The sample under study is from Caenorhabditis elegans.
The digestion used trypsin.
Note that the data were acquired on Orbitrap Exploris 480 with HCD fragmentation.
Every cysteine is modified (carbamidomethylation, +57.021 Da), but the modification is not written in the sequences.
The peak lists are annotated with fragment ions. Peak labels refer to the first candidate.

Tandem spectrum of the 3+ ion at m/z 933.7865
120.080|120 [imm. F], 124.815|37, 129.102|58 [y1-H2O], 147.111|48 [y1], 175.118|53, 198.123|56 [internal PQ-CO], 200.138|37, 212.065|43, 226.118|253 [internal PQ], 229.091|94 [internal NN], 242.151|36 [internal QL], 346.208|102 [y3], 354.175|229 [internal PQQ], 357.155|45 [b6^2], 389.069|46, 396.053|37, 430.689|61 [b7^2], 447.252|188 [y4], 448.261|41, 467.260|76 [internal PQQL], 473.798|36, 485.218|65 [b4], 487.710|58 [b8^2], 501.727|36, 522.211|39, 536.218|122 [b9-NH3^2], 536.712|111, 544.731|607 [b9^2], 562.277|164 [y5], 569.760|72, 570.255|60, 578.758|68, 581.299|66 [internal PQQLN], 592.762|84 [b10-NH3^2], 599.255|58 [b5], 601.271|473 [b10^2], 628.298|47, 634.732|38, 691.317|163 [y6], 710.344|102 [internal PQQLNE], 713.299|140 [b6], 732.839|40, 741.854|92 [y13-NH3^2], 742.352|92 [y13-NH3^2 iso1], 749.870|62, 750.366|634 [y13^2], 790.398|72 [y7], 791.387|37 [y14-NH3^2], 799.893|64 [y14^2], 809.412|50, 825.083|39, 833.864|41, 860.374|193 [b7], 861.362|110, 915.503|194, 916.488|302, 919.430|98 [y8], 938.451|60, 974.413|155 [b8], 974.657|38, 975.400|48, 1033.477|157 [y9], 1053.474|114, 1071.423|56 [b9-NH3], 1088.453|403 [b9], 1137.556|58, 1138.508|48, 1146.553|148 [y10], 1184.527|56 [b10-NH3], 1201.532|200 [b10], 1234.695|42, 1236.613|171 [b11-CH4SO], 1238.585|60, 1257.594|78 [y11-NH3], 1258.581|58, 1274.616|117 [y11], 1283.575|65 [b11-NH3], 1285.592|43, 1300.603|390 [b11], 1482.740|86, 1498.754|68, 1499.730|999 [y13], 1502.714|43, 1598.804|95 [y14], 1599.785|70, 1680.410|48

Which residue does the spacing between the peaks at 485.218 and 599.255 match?
They sit 114.037 apart, and that matches asparagine (N) (residue mass 114.043).

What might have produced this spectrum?
HSM[+15.9949]LNNFNNIVPQQLNEVEN[+0.9840]TAQK [probable]

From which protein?
Stress-induced protein 1 (sip-1, Q20363), residues 29 to 52.

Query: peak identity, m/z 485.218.
It is b4 at m/z 485.218: the first 4 residues (HSML), charge 1+.

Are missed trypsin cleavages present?
Count: 0.